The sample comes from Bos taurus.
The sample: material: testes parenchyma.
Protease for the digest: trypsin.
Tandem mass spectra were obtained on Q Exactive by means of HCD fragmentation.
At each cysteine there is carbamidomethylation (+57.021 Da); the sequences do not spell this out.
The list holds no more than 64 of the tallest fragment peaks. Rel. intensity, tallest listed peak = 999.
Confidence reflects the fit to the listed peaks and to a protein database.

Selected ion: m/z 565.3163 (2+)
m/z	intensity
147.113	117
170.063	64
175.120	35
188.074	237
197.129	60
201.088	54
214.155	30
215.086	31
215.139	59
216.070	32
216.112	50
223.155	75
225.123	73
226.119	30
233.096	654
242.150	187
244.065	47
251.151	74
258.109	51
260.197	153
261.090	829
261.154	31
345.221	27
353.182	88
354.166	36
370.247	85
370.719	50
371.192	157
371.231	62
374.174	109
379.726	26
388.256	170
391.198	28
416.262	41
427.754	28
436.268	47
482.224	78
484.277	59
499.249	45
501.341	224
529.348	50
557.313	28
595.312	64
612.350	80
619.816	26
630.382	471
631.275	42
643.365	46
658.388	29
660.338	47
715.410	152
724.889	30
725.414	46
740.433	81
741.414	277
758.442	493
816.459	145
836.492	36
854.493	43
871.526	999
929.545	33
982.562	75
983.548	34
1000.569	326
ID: EALTGELAGLR
Estimated probability: 0.90
Runners-up: none
Formula: C48H84N14O17
Calculated monoisotopic mass: 1128.6139 Da
Matched intensity: 13%
Backbone bonds with an ion: 9 of 10
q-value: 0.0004
From protein: Ciliary rootlet coiled-coil, rootletin (CROCC, E1BBS9)
Residues: 918-928
Organism: Bos taurus
Peak labels: 1000.569 -> y10 | 715.410 -> y7 | 816.459 -> y8 | 982.562 -> y10-H2O | 201.088 -> b2 | 529.348 -> y5 | 416.262 -> y4 | 175.120 -> y1 | 983.548 -> y10-NH3 | 929.545 -> y9 | 658.388 -> y6 | 345.221 -> y3
Looks chimeric with: MELQEIQLK, charge 2, m/z 566.31; its peaks: 147.113 -> y1 | 260.197 -> y2 | 261.090 -> b2 | 374.174 -> b3 | 388.256 -> y3 | 501.341 -> y4 | 630.382 -> y5 | 631.275 -> b5 | 758.442 -> y6 | 871.526 -> y7